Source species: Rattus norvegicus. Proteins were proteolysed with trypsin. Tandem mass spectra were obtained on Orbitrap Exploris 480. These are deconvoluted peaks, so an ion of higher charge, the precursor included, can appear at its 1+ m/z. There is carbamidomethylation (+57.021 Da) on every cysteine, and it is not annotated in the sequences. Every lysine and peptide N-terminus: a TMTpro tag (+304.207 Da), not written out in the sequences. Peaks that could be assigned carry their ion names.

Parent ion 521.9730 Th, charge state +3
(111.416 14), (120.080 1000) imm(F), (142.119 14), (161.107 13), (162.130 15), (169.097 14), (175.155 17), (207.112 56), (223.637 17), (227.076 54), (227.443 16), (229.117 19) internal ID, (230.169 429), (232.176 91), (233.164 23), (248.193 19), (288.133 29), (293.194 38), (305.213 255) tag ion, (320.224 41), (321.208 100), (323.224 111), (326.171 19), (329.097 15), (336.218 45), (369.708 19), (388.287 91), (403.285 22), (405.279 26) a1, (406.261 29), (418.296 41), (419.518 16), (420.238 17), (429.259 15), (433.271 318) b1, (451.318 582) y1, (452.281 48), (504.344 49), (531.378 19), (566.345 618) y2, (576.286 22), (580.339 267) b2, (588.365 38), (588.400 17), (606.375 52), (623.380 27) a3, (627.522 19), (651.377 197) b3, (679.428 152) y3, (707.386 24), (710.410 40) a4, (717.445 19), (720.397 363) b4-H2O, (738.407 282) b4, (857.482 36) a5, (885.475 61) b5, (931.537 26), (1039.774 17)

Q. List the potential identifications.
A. QFASFIDK
Est. probability: 0.99
Competing matches: none close

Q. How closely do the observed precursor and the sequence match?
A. Theoretical m/z 521.9724; mass error +1.1 ppm.

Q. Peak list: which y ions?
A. y1, y2 and y3.

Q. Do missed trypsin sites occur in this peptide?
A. The peptide contains none.

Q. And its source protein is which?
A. Keratin, type II cytoskeletal 1 (KRT1, P04264, Homo sapiens), residues 190 to 197 (not unique: other genes encoding it, 3).